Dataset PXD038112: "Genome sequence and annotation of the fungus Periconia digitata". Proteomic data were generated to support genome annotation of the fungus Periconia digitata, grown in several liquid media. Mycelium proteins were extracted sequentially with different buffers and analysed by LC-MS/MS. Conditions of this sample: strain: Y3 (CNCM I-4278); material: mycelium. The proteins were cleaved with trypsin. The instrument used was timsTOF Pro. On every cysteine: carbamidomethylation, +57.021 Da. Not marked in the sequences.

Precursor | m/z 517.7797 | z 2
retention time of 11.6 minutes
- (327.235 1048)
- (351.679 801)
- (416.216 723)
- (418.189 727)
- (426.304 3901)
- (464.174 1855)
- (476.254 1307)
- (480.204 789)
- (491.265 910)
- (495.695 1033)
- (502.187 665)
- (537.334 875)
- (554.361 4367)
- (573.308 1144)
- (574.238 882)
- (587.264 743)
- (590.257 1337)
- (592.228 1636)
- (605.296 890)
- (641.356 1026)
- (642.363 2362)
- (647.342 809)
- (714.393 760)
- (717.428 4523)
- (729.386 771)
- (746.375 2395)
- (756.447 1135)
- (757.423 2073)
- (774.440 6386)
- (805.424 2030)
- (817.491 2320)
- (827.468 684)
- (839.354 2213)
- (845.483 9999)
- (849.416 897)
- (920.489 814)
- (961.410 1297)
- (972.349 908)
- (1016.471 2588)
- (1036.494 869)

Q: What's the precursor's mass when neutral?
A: It is 1033.545 Da, since (m/z − 1.00728) × 2 gives that value.

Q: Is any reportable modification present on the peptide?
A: The answer is no.

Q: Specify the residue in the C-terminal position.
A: G (glycine).

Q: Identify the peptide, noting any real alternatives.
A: KVVVQYGANG
Chance of being right: 99%
Alternatives: none found

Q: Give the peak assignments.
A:
327.235  b3
426.304  b4
464.174  y5-NH3
537.334  b5-NH3
554.361  b5
592.228  y6-NH3
717.428  b6
756.447  b7-H2O
757.423  b7-NH3
774.440  b7
817.491  a8
827.468  b8-H2O
845.483  b8

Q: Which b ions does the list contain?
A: b3, b4, b5, b6, b7 and b8.

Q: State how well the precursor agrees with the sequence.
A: Against the calculated m/z of 517.7851, the error is -10.4 ppm.